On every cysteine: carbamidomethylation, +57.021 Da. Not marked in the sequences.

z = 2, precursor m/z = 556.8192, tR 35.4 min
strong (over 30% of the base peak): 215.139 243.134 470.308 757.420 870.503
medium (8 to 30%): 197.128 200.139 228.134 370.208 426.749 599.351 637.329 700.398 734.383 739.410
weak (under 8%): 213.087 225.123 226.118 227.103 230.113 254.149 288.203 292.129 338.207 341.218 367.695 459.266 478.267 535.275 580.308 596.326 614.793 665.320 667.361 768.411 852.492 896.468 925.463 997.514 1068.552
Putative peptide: ELLGTEPVVR
Chance of being right: 99%
Alternatives: n/a
Molecular formula: C49H85N13O16
Calculated mass: 1111.6237 Da
Explained intensity: 73%
Cleavages seen: 5 of 9
Species: Chaetomium thermophilum
Assigned peaks:
mz,ion
197.128,internal PV
215.139,a2
225.123,b2-H2O
227.103,internal EP
243.134,b2
338.207,b3-H2O
370.208,y7-H2O 2+
426.749,y8-H2O 2+
470.308,y4
599.351,y5
700.398,y6
739.410,y7-H2O
757.420,y7
852.492,y8-H2O
870.503,y8

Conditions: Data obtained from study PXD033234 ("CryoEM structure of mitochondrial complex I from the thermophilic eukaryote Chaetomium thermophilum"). This sample is of Thermochaetoides thermophila origin. Sample conditions: material: purified mitochondrial complex I. Digested with trypsin. Spectra were acquired by HCD fragmentation; the instrument was Orbitrap Fusion Lumos.